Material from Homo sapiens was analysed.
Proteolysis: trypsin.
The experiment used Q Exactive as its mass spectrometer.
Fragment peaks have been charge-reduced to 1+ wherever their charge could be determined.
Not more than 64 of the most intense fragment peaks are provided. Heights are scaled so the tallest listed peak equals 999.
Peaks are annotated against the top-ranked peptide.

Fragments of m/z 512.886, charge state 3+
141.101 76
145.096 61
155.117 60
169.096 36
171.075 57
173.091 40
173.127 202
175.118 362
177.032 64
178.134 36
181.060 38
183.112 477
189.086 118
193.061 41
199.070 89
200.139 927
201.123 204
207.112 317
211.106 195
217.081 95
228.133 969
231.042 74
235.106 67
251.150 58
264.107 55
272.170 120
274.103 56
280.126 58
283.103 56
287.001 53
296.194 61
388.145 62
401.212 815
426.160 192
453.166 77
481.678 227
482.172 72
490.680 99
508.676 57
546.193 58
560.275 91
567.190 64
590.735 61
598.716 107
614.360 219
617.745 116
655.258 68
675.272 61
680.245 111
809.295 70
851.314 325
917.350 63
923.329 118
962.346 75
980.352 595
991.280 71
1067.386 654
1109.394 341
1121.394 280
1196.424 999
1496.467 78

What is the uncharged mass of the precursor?
First m/z − 1.00728, then × 3: 1535.636 Da.

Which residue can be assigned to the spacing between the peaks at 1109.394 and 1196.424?
The gap comes to 87.030. The residue that fits is serine (S), residue mass 87.032.

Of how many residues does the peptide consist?
Residues: 11.

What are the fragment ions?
{"y1": 175.12, "y3": 401.21, "y4": 809.30, "y5": 923.33, "y6": 980.35, "y6 2+": 490.68, "y7": 1109.39, "y8": 1196.42, "y8 2+": 598.72, "y9 2+": 655.26, "b2": 228.13, "y5-H2O 2+": 453.17, "y6-H2O": 962.35, "y6-H2O 2+": 481.68, "y7-H2O 2+": 546.19, "b2-NH3": 211.11, "a2": 200.14, "IS-CO internal": 173.13, "IS-H2O internal": 183.11, "SE-CO internal": 189.09, "SE-H2O internal": 199.07, "IS internal": 201.12, "SE internal": 217.08, "SEG internal": 274.10, "SEGN internal": 388.15}

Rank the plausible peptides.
{"INISEGNC(+305.07)PER": "90%"}

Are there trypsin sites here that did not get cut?
Zero.